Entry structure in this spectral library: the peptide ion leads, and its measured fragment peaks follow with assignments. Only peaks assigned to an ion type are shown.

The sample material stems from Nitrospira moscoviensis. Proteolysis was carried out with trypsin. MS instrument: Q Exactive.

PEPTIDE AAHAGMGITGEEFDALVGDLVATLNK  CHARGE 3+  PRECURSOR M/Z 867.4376
185.127 -> 63 "AL internal"
185.164 -> 157 "LV-CO internal"
187.070 -> 245 "GE internal"
187.143 -> 63 "IT-CO internal"
201.122 -> 185 "DL-CO internal"
213.158 -> 80 "LV internal"
215.138 -> 111 "IT internal"
229.118 -> 91 "DL internal"
244.128 -> 137 "y2-NH3"
249.122 -> 63 "EF-CO internal"
254.149 -> 70 "GIT-H2O internal"
261.155 -> 631 "y2"
263.102 -> 199 "FD internal"
270.105 -> 68 "TGE-H2O internal"
272.123 -> 183 "VGD internal"
272.158 -> 103 "GIT internal"
277.116 -> 65 "EF internal"
280.137 -> 171 "b3"
284.195 -> 58 "ALV internal"
286.139 -> 218 "GDL internal"
288.118 -> 203 "TGE internal"
300.156 -> 51 "DAL internal"
316.113 -> 158 "GEE internal"
334.137 -> 124 "FDA internal"
351.176 -> 161 "b4"
357.212 -> 111 "y3-NH3"
374.133 -> 140 "EFD-H2O internal"
374.238 -> 326 "y3"
385.206 -> 196 "LVGD internal"
392.142 -> 106 "EFD internal"
399.223 -> 87 "DALV internal"
400.219 -> 78 "ATLN internal"
408.196 -> 88 "b5"
417.162 -> 184 "TGEE internal"
463.183 -> 79 "GEEF internal"
475.286 -> 607 "y4"
498.731 -> 133 "b11++"
528.309 -> 89 "y5-H2O"
529.301 -> 65 "y5-NH3"
539.234 -> 116 "b6"
546.324 -> 550 "y5"
563.252 -> 155 "b12++"
596.260 -> 329 "b7"
645.391 -> 224 "y6"
681.348 -> 135 "a8"
685.295 -> 131 "b14-H2O++"
694.300 -> 229 "b14++"
709.341 -> 600 "b8"
720.812 -> 135 "b15-H2O++"
729.816 -> 159 "b15++"
758.480 -> 158 "y7"
786.354 -> 96 "b16++"
792.380 -> 126 "b9-H2O"
810.392 -> 194 "b9"
849.400 -> 94 "b10-H2O"
873.495 -> 163 "y8"
930.523 -> 999 "y9"
996.453 -> 372 "b11"
1029.593 -> 502 "y10"
1125.489 -> 318 "b12"
1142.685 -> 153 "y11"
1387.595 -> 160 "b14"
1458.618 -> 236 "b15"
1571.700 -> 76 "b16"
Estimated confidence: 99%